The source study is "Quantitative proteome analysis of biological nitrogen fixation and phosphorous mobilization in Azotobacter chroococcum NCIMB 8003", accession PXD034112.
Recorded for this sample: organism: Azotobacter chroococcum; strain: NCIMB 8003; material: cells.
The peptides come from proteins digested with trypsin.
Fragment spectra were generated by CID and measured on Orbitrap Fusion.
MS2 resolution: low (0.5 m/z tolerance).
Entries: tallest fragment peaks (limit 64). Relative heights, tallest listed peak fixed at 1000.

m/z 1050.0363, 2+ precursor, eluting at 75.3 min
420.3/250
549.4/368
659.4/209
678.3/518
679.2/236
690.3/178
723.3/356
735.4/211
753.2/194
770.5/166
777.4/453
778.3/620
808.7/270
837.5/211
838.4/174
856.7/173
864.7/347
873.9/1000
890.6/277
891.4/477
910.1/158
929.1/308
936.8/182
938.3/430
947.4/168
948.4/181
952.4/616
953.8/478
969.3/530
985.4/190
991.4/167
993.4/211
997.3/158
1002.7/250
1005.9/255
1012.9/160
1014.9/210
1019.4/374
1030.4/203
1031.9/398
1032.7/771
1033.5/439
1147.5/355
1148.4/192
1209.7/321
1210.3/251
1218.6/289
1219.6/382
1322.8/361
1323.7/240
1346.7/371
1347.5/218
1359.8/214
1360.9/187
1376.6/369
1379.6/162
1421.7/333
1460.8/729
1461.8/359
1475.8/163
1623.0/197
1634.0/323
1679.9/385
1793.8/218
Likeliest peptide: [Gln->pyro-Glu]-QIEIGTQQAQEIVEEIC[Carbamidomethyl]K (confidence 0.99)
Modifications: cyclisation to pyroglutamate on the N-terminus and carbamidomethylation on C17 | Molecular formula: C89H147N23O33S | Precursor error: +15.6 ppm | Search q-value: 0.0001 | Neutral mass: 2098.058 Da | Residues whose order the peaks leave open: Q1-I2, I4-Q7, I16-K18
Annotated peaks:
y3	420.3
y4	549.4
y5	678.3
y6	777.4
y7	890.6
y8	1019.4
y9	1147.5
y10	1218.6
y11	1346.7
y15 2+	873.9
y16 2+	938.3
b7	753.2
b9	952.4
b11	1209.7
b12	1322.8
b13	1421.7
b15	1679.9
b7-H2O	735.4
y5 iso1	679.2
y9 iso1	1148.4
b12 iso1	1323.7